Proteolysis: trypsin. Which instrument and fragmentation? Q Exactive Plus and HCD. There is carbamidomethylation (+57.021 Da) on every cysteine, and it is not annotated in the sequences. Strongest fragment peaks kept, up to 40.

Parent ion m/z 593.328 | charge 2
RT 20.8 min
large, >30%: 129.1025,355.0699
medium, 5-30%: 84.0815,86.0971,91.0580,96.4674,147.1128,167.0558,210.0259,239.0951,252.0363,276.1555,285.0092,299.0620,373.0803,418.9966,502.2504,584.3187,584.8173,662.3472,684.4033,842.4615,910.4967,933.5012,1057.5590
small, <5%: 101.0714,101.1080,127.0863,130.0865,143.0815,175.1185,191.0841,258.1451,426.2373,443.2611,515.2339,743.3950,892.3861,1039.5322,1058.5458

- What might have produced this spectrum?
  KSQVLQPEEK - high, 99%

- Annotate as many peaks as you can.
  imm. K-NH3 (84.08); imm. L/I (86.10); imm. Q (101.07); a1 (101.11); y1-H2O (129.10); y1-NH3 (130.09); y1 (147.11); y2-H2O (258.15); y2 (276.16); b4-NH3 (426.24); b4 (443.26); y4 (502.25); p-H2O++ (584.32); p-NH3++ (584.82); b6 (684.40); y6 (743.40); y7 (842.46); b8 (910.50); b9 (1039.53); y9 (1057.56)

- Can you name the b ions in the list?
  b4, b6, b8 and b9.

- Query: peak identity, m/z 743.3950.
  It is y6 at m/z 743.3950: the last 6 residues (LQPEEK), charge 1+.

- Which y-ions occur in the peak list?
  y1, y2, y4, y6, y7 and y9.